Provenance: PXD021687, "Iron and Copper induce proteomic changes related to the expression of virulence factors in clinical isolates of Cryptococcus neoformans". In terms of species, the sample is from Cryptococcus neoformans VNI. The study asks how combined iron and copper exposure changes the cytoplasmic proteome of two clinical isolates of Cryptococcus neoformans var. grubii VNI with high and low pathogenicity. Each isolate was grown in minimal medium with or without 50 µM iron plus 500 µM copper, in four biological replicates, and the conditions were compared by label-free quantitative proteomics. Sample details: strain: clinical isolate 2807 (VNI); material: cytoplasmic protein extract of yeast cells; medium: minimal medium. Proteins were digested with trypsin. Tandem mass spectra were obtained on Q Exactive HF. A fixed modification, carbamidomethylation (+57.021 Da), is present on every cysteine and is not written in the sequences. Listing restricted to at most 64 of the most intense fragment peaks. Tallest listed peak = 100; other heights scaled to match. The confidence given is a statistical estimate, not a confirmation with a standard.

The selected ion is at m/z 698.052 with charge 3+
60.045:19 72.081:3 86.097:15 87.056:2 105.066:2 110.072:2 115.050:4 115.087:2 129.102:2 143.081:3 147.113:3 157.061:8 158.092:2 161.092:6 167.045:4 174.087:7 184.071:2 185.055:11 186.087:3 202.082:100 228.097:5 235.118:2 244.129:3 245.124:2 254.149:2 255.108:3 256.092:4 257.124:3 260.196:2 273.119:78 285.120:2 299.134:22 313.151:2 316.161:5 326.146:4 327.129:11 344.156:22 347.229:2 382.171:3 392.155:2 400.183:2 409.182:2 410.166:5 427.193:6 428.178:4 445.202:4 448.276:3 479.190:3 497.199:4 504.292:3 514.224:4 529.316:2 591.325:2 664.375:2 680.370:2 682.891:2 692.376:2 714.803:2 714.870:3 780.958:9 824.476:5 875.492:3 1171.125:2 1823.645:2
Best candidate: SNAATSPVGIHPSNVVITSLK, 0.99
PTMs: none
Formula: C91H154N26O30
Bond coverage: 11 of 20
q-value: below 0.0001
Species: Cryptococcus neoformans
Precursor neutral mass: 2091.134 Da
Interpreted peaks:
mz,ion
60.045,a1
72.081,immonium V
86.097,immonium L/I
87.056,immonium N
110.072,immonium H
115.087,int. AA-CO
129.102,y1-H2O
143.081,int. AA
147.113,y1
158.092,int. NA-CO
174.087,a2
184.071,b2-H2O
185.055,b2-NH3
186.087,int. NA
202.082,b2
235.118,int. HP
244.129,int. AAT
245.124,a3
254.149,int. PVG
255.108,b3-H2O
256.092,b3-NH3
257.124,int. NAA
260.196,y2
273.119,b3
299.134,int. PSN
316.161,a4
326.146,b4-H2O
327.129,b4-NH3
344.156,b4
347.229,y3
427.193,b5-H2O
428.178,b5-NH3
445.202,b5
448.276,y4
504.292,int. PVGIH
514.224,b6-H2O
529.316,y10++
682.891,y13++
692.376,precursor-NH3+++
780.958,y15++
824.476,y16++